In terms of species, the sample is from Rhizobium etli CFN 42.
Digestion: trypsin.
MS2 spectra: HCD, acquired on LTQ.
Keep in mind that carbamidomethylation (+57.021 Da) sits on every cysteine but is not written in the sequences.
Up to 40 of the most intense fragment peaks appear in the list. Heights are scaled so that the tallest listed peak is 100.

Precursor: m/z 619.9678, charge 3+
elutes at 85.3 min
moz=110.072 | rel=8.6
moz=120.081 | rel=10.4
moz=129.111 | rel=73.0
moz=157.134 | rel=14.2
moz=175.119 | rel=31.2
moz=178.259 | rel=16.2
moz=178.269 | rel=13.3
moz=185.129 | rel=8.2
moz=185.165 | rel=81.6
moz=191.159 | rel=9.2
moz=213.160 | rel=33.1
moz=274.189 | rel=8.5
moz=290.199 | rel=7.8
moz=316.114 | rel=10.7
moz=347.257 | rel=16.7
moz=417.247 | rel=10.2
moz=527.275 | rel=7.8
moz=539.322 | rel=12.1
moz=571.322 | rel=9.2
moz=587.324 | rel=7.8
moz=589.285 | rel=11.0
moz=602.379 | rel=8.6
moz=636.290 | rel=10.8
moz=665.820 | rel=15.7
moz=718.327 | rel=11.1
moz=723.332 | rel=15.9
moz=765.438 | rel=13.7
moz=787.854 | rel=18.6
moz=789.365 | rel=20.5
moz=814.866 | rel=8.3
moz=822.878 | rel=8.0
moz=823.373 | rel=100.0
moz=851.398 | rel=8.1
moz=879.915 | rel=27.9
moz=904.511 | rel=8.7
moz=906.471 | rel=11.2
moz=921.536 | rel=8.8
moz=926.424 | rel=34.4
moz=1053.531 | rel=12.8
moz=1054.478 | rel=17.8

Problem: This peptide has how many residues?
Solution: Peptide length = 15 residues.

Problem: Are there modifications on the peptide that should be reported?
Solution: Yes, it is modified: deamidation on N5.

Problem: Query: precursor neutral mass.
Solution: 1856.882 Da, calculated as (m/z − 1.00728) × 3.

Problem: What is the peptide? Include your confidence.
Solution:
1. VIAEN[Deamidated]YLQHAEHYNR (98%)

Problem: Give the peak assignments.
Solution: 110.072 imm H; 157.134 IA-CO internal; 175.119 y1; 185.129 IA internal; 185.165 a2; 213.160 b2; 316.114 AEN[Deamidated] internal; 589.285 y4; 665.820 y10++; 718.327 y5; 723.332 y11++; 787.854 y12++; 789.365 y6; 814.866 y13-NH3++; 823.373 y13++; 879.915 y14++; 926.424 y7; 1054.478 y8

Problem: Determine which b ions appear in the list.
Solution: b2.

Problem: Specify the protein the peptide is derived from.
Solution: Hypothetical conserved protein (RHE_CH03754, Q2K3T3), residues 76 to 90.

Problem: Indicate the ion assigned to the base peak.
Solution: That peak, m/z 823.373, is y13++: the last 13 residues (AENYLQHAEHYNR), charge 2+.

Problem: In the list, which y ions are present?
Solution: y1, y4, y5, y6, y7, y8, y10, y11, y12, y13 and y14.